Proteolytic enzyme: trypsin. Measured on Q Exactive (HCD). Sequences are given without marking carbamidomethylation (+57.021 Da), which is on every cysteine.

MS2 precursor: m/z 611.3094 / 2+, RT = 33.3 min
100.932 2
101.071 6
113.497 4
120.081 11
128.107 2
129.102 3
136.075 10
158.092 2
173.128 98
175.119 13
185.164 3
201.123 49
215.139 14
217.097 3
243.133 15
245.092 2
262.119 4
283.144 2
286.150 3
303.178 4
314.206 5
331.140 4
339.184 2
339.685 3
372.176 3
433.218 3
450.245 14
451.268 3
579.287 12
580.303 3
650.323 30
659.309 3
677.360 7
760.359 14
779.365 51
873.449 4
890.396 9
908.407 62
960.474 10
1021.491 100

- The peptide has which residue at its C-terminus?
  R, arginine.

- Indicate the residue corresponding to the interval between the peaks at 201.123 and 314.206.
  Spacing 113.083 -> leucine or isoleucine (L/I), residue mass 113.084.

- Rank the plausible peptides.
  {"TVLEEAEFQR": "firm"}

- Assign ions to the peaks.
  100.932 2 ?
101.071 6 Imm-Q
113.497 4 ?
120.081 11 Imm-F
128.107 2 ?
129.102 3 ?
136.075 10 ?
158.092 2 y1-NH3
173.128 98 a2
175.119 13 y1
185.164 3 ?
201.123 49 b2
215.139 14 internal-LE-CO
217.097 3 ?
243.133 15 internal-LE
245.092 2 ?
262.119 4 ?
283.144 2 ?
286.150 3 y2-NH3
303.178 4 y2
314.206 5 b3
331.140 4 ?
339.184 2 ?
339.685 3 ?
372.176 3 internal-LEE
433.218 3 y3-NH3
450.245 14 y3
451.268 3 ?
579.287 12 y4
580.303 3 ?
650.323 30 y5
659.309 3 ?
677.360 7 ?
760.359 14 ?
779.365 51 y6
873.449 4 ?
890.396 9 y7-H2O
908.407 62 y7
960.474 10 ?
1021.491 100 y8

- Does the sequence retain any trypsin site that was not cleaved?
  It has none.